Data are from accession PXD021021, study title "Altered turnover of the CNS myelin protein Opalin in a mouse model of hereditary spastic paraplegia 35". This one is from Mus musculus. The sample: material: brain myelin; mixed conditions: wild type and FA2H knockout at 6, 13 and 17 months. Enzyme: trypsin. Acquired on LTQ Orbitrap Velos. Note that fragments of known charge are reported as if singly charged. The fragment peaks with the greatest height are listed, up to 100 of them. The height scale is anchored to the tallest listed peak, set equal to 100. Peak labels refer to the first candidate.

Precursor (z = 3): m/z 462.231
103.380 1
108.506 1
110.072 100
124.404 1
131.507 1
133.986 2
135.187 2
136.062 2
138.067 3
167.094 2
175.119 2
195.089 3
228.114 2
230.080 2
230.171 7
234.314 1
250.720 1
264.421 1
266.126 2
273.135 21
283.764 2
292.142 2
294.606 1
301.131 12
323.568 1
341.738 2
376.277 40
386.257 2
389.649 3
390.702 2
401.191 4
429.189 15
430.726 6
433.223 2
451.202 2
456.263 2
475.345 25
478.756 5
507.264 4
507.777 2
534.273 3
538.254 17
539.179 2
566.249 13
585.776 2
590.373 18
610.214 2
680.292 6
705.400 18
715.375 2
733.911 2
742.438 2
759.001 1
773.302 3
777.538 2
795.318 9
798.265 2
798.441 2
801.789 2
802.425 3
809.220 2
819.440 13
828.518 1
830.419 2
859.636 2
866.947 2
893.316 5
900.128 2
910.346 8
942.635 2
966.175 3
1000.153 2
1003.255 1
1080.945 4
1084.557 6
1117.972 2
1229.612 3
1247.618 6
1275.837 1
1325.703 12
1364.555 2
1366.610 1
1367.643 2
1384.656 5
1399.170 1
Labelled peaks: y1 (376.277); y2 (475.345); y3 (590.373); y4 (705.400); y5 (819.440); y6 2+ (478.756); y7 2+ (507.264); y8 (1084.557); y9 (1247.618); b2 (301.131); b4 (429.189); b5 (566.249); b6 (680.292); b7 (795.318); b8 (910.346); y8-NH3 2+ (534.273); y9-H2O (1229.612); b7-NH3 2+ (389.649); b8-NH3 (893.316); a2 (273.135); a4 (401.191); a5 (538.254); internal GH-CO (167.094); internal GH (195.089); internal AGH (266.126); immonium H (110.072); cleaved tag (230.171)
Proposed sequence: HYAGHNDDVK(+229.16), high, 99%
Theoretical neutral mass: 1383.6734 Da
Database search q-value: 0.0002
Protein: Echinoderm microtubule-associated protein-like 1 (Eml1, Q05BC3)
Protein positions: 265-274
Organism: Mus musculus